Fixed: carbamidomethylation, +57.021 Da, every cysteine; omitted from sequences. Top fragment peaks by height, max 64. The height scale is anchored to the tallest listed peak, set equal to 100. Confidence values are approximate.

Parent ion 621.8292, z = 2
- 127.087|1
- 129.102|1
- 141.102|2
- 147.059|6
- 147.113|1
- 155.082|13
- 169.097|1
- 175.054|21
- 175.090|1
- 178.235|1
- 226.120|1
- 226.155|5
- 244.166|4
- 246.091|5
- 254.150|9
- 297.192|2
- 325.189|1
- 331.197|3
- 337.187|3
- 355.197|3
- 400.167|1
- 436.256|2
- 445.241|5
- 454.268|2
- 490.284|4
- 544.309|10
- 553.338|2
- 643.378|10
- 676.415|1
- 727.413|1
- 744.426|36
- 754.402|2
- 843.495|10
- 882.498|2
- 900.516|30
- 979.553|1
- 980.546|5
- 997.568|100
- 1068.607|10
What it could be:
* (+43.01)-MAPGVTVVNSPK, 90%
Modified residues: carbamylation on the N-terminus; Calculated mass: 1241.6438 Da; Intensity explained: 96%; Cleavages seen: 11 of 11; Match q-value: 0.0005; Precursor neutral mass: 1241.644 Da; Residues whose order the peaks leave open: none
What each peak is: y1 = 147.11 | y2 = 244.17 | y3 = 331.20 | y4 = 445.24 | y5 = 544.31 | y6 = 643.38 | y7 = 744.43 | y8 = 843.50 | y9 = 900.52 | y10 = 997.57 | y11 = 1068.61 | b1 = 175.05 | b2 = 246.09 | b4 = 400.17 | y1-18 = 129.10 | y2-18 = 226.16 | y9-18 = 882.50 | y10-18 = 979.55 | y10-17 = 980.55 | y10-18^2+ = 490.28 | a1 = 147.06 | internal PG-28 = 127.09 | internal AP-28 = 141.10 | internal PG = 155.08 | internal AP = 169.10 | internal APG = 226.12 | internal PGV = 254.15 | internal APGV = 325.19 | internal PGVT = 355.20 | internal PGVTV = 454.27 | internal PGVTVV = 553.34

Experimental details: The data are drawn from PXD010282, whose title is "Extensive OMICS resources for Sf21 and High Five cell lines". The study's record names Spodoptera frugiperda and Trichoplusia ni. Sample details: strain: High Five; material: cells; extract: tryptic peptides, high pH reversed-phase prefractionated; method: MaxQuant Andromeda peak list, HCD FTMS. Enzyme: trypsin. Peaks come from MaxQuant's processed lists, in which most multiply charged fragments are given as 1+.